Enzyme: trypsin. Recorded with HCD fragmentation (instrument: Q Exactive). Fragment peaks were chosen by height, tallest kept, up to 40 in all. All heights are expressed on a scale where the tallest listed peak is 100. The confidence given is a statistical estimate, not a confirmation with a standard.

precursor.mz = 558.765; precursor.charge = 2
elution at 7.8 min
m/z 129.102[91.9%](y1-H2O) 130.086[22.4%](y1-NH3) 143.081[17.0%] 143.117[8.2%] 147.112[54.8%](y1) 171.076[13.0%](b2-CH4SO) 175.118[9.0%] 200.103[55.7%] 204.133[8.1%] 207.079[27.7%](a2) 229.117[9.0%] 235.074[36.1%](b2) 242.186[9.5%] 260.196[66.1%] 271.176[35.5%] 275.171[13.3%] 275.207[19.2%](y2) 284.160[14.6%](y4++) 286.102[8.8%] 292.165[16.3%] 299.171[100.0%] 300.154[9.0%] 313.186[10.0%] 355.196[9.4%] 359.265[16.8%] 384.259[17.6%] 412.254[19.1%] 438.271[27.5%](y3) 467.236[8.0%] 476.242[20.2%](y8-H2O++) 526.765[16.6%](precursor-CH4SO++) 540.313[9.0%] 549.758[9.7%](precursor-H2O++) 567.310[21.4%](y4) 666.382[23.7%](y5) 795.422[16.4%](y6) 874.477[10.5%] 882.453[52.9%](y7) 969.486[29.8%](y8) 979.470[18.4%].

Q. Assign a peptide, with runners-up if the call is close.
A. M(ox)SSEVEYKK
Confidence in the match: 99%

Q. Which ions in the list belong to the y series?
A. y1, y2, y3, y4, y5, y6, y7 and y8.

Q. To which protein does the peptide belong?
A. Nebulin-related-anchoring protein (NRAP, Q86VF7), residues 611 to 619.

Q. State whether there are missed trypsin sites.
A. 1 missed, following K8.

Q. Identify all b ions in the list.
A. b2.